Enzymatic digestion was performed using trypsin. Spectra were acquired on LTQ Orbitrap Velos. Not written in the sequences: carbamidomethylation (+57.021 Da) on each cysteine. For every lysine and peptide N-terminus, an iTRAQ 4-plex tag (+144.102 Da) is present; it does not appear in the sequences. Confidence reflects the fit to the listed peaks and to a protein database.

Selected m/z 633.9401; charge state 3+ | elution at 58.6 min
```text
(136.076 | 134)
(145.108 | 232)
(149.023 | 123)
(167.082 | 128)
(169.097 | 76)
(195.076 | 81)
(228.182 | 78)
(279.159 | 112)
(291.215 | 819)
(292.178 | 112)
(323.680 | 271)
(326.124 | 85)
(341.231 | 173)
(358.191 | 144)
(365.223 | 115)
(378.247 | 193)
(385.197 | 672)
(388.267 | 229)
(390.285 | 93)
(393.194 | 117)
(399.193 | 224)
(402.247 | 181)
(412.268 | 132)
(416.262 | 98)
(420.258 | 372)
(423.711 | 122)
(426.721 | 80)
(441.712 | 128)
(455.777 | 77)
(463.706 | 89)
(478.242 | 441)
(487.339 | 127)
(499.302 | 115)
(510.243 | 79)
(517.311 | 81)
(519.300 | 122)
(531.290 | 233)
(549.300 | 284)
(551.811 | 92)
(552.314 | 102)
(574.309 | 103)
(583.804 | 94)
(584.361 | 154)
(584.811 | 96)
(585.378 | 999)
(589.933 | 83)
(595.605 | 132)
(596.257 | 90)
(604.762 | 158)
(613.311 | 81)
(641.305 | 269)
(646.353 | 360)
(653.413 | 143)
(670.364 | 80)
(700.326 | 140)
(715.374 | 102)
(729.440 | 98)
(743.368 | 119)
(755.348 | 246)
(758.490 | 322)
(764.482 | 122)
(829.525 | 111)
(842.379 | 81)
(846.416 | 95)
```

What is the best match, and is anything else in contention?
FGEYNSNMS[Phospho]PEEK [confident]

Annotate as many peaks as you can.
291.215  y1
420.258  y2
549.300  y3
646.353  y4
323.680  y4++
292.178  b1
478.242  b3
641.305  b4
755.348  b5
842.379  b6
402.247  y2-H2O
531.290  y3-H2O
715.374  y5-H3PO4
358.191  y5-H3PO4++
846.416  y6-H3PO4
423.711  y6-H3PO4++
613.311  a4
136.076  imm(Y)
145.108  intact tag

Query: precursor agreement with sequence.
The calculated m/z is 633.9407, so the error is -0.9 ppm.

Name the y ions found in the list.
y1, y2, y3 and y4.

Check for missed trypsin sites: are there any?
It has none.